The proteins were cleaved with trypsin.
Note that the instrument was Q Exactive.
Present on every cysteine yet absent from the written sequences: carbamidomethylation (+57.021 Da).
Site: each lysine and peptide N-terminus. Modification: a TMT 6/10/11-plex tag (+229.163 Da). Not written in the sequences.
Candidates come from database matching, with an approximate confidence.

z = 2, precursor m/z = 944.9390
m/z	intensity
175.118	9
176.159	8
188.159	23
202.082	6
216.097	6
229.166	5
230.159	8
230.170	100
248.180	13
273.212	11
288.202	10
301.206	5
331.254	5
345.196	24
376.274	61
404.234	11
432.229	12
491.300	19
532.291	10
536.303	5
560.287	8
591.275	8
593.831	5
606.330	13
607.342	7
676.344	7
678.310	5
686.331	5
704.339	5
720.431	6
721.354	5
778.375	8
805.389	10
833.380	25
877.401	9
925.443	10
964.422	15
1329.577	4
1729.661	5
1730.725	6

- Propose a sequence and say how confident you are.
  N(deam)SQGSEMFGDDDK
Confidence in the match: near certain, 99%
Runners-up: none

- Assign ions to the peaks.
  [(376.274, "y1"), (491.300, "y2"), (606.330, "y3"), (721.354, "y4"), (778.375, "y5"), (925.443, "y6"), (1329.577, "y10"), (345.196, "b1"), (432.229, "b2"), (560.287, "b3"), (704.339, "b5"), (833.380, "b6"), (964.422, "b7"), (686.331, "b5-H2O"), (404.234, "a2"), (532.291, "a3"), (676.344, "a5"), (805.389, "a6"), (216.097, "internal SQ"), (230.170, "tag ion")]

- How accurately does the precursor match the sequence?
  Calculated m/z 944.9354 implies an error of +3.8 ppm.

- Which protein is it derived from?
  Desmoplakin (DSP, P15924), residues 593 to 605.